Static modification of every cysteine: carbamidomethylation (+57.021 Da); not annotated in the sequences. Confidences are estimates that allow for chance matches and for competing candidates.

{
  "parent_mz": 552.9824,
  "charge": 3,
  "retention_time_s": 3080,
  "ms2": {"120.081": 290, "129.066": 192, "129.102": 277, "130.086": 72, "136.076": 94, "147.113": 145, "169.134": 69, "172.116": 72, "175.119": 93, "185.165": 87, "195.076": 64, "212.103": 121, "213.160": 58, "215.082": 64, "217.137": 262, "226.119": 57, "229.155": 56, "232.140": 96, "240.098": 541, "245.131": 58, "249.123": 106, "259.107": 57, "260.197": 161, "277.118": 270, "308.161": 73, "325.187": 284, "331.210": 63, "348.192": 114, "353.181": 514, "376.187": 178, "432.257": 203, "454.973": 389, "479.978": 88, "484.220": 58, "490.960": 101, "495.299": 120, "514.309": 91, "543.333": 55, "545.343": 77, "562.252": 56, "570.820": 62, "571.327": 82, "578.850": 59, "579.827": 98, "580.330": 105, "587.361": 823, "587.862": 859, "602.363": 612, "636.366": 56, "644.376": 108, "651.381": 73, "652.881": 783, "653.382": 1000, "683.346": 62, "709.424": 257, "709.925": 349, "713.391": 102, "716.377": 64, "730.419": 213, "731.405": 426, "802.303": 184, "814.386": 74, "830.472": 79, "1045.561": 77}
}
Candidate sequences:
1. (-17.03)-QQIMALRVMTNKLK (confidence 0.90)
PTMs: cyclisation to pyroglutamate on the N-terminus | Chemical formula: C72H129N21O19S2 | Monoisotopic mass: 1655.9215 Da | Intensity explained: 52% | Residues whose order the peaks leave open: Q1-Q2, A5-L6, R7-K12
Fragment assignments:
ion	m/z
y1	147.113
y2	260.197
y8^2	495.299
y10^2	587.361
y11^2	652.881
y12^2	709.424
b2	240.098
b3	353.181
b4	484.220
y1-H2O	129.102
y1-NH3	130.086
y9-NH3^2	543.333
y10-NH3^2	578.850
a2	212.103
a3	325.187
y10^2 M+1	587.862
y11^2 M+1	653.382
y12^2 M+1	709.925

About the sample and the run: This sample is of Homo sapiens origin. Cleaved with trypsin. Ions fragmented via HCD.